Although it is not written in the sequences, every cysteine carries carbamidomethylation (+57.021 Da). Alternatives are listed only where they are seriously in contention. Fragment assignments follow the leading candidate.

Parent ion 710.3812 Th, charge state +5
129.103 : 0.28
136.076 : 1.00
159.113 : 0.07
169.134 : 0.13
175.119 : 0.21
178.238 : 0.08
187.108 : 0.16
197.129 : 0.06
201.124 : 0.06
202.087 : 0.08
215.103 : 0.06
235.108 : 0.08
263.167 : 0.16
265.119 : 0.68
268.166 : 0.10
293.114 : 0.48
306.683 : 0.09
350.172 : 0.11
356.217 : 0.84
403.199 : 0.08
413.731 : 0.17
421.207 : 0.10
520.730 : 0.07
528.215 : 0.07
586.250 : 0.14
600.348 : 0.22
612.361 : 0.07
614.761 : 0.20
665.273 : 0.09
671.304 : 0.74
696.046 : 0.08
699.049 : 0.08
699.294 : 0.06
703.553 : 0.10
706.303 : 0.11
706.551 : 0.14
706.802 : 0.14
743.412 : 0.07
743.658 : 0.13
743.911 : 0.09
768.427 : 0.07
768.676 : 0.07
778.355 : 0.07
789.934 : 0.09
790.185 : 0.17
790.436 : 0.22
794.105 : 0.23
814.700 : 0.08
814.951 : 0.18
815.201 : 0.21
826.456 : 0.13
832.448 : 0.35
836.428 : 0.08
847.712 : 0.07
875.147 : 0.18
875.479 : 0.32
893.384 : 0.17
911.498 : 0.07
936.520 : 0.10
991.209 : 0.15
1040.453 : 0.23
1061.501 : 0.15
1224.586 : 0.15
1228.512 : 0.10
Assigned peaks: 175.119 [y1+], 263.167 [y4++], 612.361 [y5+], 306.683 [y5++], 356.217 [y6++], 826.456 [y7+], 413.731 [y7++], 911.498 [y17++], 794.105 [y22+++], 832.448 [y23+++], 875.147 [y24+++], 936.520 [y26+++], 293.114 [b2+], 265.119 [a2+], 159.113 [VS-CO internal], 187.108 [VS internal], 201.124 [VT internal], 215.103 [N(+0.98)V internal], 235.108 [YA internal], 350.172 [SVY internal], 421.207 [SVYA internal], 136.076 [immonium Y], 875.479 [y24+++ 13C]
Suggested sequence: YEVSVYALKDTLTSRPAQGVVTTLEN(+0.98)VSPPRR
Probability: 0.90
PTMs: deamidation on N26 | Elemental formula: C156H255N43O51 | Calculated monoisotopic mass: 3546.8682 Da | Error: +0.4 ppm | Intensity explained: 51% | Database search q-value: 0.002 | Precursor neutral mass: 3546.870 Da | Residues the ladder does not order: Y1-E2, V3-Y6, A7-L8, T11-R15, P16-E25, P29-R31

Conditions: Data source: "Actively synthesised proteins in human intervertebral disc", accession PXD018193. The sample originates from Homo sapiens. Conditions of this sample: material: nucleus pulposus; treatment: ex vivo explant culture with heavy arginine and lysine in hypoxia (1% oxygen); time: 7 days; medium: arginine- and lysine-free alpha-MEM with 10% dialysed FBS, Arg6 and Lys4. For digestion, trypsin was used. How were the spectra acquired? On Orbitrap Fusion Lumos, using HCD.